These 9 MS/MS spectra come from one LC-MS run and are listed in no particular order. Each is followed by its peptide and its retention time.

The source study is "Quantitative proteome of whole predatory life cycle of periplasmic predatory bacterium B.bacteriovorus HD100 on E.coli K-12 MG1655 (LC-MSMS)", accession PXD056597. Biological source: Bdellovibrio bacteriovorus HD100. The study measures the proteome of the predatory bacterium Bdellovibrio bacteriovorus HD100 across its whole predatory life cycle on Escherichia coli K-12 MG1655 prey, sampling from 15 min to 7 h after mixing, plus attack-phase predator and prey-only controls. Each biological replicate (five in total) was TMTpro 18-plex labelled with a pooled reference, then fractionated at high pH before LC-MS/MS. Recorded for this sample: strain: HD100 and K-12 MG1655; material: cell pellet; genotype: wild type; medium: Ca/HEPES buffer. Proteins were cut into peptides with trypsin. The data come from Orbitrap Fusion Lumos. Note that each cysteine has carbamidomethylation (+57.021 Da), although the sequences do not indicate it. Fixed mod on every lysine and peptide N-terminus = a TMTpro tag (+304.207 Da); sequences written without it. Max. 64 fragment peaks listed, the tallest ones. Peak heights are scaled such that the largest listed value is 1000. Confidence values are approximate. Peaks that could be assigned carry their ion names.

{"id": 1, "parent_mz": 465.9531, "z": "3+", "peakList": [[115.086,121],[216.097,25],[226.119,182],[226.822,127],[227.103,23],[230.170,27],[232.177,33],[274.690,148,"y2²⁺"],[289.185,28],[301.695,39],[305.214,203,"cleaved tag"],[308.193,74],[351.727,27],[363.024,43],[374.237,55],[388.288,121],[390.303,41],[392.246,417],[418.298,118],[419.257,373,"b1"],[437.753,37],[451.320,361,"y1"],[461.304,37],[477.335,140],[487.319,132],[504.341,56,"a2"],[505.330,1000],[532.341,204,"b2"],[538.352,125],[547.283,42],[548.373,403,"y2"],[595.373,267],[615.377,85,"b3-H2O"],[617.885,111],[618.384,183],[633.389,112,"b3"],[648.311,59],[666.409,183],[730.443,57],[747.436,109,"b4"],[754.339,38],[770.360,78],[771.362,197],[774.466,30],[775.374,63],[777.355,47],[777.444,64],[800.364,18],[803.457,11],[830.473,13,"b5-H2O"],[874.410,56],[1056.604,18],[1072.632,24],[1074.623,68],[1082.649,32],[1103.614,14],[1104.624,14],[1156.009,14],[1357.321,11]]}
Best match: NLTNTPK
Estimated probability: 98%
Elution time: 44.9 minutes

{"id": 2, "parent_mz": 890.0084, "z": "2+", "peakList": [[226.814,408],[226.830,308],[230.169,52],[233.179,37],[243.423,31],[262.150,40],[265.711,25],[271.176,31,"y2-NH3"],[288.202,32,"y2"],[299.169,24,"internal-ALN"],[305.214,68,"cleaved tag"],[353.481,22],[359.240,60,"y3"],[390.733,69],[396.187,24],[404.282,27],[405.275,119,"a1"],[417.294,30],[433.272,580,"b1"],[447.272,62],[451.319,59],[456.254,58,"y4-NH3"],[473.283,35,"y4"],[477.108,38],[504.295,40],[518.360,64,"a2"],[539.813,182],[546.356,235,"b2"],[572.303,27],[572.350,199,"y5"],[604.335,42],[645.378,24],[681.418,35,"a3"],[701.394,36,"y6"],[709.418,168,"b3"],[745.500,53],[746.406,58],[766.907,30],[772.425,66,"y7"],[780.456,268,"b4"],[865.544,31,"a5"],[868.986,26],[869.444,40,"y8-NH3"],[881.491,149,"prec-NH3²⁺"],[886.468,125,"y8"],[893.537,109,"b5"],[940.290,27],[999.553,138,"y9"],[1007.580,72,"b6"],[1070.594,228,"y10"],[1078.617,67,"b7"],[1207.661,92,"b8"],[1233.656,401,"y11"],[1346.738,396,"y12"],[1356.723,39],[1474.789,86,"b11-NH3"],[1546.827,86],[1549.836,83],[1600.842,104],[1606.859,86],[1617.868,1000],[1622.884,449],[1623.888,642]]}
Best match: QIYALNAEVNALR
Estimated probability: 99%
Elution time: 76.4 minutes

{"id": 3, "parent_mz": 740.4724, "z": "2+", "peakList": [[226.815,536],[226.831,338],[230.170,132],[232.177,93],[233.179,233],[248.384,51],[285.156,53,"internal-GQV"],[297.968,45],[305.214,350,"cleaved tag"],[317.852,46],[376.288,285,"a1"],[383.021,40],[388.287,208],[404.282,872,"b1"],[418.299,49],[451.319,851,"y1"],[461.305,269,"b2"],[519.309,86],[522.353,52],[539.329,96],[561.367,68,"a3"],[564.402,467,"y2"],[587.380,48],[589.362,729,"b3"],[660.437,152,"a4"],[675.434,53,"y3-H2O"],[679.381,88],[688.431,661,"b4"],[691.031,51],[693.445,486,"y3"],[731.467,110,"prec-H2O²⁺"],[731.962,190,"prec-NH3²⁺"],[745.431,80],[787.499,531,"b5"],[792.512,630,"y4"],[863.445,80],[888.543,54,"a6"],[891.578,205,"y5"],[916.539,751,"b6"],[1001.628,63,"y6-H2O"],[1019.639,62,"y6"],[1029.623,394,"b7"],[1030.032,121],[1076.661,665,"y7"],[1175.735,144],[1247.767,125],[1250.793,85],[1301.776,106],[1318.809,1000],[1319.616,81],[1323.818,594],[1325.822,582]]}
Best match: VGQVVELK
Estimated probability: 99%
Elution time: 66.5 minutes

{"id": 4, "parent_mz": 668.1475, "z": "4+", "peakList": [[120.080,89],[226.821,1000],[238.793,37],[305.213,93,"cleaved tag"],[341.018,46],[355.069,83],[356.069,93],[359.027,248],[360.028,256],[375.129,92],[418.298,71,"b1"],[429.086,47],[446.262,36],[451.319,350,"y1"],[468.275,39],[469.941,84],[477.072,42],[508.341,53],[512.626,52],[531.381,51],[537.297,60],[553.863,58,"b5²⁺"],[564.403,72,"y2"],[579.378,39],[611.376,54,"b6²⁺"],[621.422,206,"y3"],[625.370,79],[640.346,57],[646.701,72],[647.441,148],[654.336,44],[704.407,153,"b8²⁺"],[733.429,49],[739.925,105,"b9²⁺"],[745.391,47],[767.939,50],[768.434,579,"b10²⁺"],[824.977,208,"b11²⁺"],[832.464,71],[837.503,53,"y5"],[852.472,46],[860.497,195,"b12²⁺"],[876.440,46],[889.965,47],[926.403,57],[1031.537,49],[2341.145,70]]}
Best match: INKAADDAAGLAISEGLK
Estimated probability: 99%
Elution time: 77.6 minutes

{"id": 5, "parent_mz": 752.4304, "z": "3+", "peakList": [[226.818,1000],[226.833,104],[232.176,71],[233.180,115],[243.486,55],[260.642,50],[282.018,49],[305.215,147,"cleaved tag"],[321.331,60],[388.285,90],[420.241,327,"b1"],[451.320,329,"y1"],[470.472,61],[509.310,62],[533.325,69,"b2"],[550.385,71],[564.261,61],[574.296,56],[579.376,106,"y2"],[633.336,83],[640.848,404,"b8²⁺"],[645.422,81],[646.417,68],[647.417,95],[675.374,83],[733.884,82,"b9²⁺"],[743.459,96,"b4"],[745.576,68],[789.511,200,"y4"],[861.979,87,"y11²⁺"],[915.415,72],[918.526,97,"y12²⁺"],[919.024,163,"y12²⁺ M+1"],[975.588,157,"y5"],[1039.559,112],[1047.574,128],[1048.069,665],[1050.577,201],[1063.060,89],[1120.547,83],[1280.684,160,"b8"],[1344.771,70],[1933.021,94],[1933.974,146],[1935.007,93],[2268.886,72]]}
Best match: DLPIHREDWPIQK
Estimated probability: 99%
Elution time: 65.0 minutes

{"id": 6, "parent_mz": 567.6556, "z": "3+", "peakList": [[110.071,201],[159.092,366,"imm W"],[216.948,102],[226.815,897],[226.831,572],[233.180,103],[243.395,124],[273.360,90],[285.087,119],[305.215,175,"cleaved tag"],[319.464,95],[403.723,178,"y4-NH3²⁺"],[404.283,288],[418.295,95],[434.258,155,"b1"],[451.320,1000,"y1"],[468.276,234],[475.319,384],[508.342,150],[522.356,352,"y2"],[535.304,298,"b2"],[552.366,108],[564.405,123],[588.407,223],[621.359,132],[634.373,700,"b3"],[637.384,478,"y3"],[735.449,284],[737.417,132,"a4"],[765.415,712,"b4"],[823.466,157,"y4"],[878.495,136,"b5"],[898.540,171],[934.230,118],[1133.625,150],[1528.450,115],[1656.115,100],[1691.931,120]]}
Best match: ETVMLWDAK
Estimated probability: 99%
Elution time: 78.1 minutes

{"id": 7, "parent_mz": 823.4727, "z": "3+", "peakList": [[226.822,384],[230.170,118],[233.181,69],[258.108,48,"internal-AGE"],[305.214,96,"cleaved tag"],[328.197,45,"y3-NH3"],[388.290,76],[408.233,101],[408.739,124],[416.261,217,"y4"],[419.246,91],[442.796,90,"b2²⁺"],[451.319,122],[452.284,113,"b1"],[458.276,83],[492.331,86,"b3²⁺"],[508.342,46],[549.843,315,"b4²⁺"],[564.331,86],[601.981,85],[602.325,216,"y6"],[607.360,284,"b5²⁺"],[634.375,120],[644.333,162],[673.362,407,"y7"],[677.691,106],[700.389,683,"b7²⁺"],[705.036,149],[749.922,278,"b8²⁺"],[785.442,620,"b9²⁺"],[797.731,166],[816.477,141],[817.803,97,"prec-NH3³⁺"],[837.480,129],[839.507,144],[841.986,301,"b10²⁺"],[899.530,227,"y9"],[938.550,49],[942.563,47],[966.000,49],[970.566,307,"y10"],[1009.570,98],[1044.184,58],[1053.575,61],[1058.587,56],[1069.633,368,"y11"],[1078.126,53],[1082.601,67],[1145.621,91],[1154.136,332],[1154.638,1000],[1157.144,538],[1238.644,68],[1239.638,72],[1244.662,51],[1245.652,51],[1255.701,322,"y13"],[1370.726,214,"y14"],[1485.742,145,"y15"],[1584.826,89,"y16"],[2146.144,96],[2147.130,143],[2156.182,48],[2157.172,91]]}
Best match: FKVDDADVALIAGEALGR
Estimated probability: 99%
Elution time: 85.9 minutes

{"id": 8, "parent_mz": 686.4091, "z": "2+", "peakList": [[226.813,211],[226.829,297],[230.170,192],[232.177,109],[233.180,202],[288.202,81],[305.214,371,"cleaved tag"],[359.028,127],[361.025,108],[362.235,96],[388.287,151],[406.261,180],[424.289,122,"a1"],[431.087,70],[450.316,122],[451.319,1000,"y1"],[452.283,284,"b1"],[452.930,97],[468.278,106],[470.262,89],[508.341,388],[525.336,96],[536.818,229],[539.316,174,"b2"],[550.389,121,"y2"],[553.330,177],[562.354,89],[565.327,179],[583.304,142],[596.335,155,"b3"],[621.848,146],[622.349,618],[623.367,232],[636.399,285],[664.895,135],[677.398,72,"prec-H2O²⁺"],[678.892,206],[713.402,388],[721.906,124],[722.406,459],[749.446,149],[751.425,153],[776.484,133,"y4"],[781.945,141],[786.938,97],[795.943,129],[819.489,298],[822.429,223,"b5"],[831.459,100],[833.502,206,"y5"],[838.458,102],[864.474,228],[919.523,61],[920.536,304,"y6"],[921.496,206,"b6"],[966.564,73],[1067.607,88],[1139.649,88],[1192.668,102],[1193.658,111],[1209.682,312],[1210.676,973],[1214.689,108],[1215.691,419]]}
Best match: FSGPEVK
Estimated probability: 98%
Elution time: 56.7 minutes

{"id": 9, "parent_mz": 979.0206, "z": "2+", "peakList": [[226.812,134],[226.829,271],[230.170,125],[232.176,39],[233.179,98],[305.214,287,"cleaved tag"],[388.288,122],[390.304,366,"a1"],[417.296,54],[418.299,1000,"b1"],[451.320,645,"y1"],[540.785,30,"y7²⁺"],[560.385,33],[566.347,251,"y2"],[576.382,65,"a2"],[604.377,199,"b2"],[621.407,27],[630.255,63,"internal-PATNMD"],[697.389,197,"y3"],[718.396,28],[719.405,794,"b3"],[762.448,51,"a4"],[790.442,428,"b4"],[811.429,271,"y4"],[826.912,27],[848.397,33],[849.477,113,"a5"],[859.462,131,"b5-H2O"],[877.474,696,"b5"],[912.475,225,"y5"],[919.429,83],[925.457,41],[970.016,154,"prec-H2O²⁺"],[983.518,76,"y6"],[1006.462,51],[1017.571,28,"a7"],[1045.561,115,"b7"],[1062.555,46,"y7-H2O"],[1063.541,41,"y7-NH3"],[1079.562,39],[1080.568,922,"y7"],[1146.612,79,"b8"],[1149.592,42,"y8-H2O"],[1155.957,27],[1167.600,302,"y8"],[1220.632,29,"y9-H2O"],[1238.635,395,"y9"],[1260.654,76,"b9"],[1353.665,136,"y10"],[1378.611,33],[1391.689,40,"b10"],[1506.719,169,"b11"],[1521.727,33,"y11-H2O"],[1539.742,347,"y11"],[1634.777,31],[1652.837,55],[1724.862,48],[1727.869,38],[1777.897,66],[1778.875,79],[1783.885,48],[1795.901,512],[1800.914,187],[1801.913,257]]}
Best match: IWDASPATNMDK
Estimated probability: 99%
Elution time: 70.7 minutes